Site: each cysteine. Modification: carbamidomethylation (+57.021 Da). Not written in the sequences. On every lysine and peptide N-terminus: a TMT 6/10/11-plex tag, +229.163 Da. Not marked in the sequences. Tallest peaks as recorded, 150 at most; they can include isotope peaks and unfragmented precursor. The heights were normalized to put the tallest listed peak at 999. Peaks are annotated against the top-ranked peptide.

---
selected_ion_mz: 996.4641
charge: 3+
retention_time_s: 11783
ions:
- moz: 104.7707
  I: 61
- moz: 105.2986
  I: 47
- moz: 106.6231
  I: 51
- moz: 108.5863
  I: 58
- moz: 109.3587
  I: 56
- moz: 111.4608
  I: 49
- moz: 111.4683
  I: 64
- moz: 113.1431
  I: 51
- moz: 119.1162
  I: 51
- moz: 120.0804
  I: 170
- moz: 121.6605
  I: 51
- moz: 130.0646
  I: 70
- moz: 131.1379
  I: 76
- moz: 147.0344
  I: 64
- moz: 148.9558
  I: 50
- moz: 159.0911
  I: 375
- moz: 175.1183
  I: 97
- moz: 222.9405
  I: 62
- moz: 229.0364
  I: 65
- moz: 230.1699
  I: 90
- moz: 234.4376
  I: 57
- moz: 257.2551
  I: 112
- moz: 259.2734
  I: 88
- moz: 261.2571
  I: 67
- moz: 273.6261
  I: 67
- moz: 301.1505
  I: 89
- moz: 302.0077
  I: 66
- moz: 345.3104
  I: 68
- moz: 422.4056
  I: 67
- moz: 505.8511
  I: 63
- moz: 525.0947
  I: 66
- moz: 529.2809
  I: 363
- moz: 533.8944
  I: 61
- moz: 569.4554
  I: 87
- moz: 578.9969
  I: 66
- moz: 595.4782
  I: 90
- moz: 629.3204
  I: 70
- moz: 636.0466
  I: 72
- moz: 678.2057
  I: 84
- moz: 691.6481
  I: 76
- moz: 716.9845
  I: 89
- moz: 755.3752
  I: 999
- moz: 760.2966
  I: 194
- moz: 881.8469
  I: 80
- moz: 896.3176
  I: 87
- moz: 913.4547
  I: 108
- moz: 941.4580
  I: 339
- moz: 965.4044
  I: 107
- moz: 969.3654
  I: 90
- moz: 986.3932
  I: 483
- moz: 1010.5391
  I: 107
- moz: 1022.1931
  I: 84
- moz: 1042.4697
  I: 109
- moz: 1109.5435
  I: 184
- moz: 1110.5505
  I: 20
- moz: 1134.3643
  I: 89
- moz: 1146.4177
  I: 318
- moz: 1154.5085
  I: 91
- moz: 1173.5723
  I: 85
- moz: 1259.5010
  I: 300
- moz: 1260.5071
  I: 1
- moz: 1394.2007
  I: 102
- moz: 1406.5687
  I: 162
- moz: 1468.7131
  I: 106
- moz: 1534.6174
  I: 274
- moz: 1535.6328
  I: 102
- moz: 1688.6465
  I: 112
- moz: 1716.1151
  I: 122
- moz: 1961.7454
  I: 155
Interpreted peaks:
ion	m/z
y1 +R	175.1183
y6	760.2966
y8 +PE	986.3932
y9 +C	1146.4177
y10 +L	1259.5010
y11 +F	1406.5687
y13 +GA	1534.6174
b3 +SPD	529.2809
b5 +PE	755.3752
b6 +W	941.4580
y8-NH3	969.3654
b8-H2O	1109.5435
a6	913.4547
int(SVN)	301.1505
imm. F	120.0804
imm. W	159.0911
whole tag	230.1699
reporter ion	131.1379
b8-H2O M+1	1110.5505
y10 M+1	1260.5071
y13 M+1	1535.6328
Hits:
  SPDPEWVSVNLGAFLCPECAGCHR (high)
Mods: only the fixed ones; Chemical formula: C126[13C]4H196N35[15N]O39S3; Monoisotopic mass: 2986.3727 Da; Error: -0.7 ppm; Explained intensity: 57%; From protein: Uncharacterized protein (MGAL_10B000373, A0A8B6EN21); Residues: 26-49; Protein's organism: Mytilus galloprovincialis; Order taken from the database: S1-D3, P4-E5, V7-L11, G12-A13, P17-E18, C19-H23

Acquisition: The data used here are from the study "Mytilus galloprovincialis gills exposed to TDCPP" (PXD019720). Origin (species): Mytilus galloprovincialis. Conditions of this sample: run type: fraction series; material: gills; mixed conditions: control, solvent control (acetone) and TDCPP 10 µg/L at 7 and 28 days; extract: high pH reversed-phase peptide fraction; fraction: fraction 6. Cleavage enzyme: trypsin. The data come from LTQ Orbitrap Elite.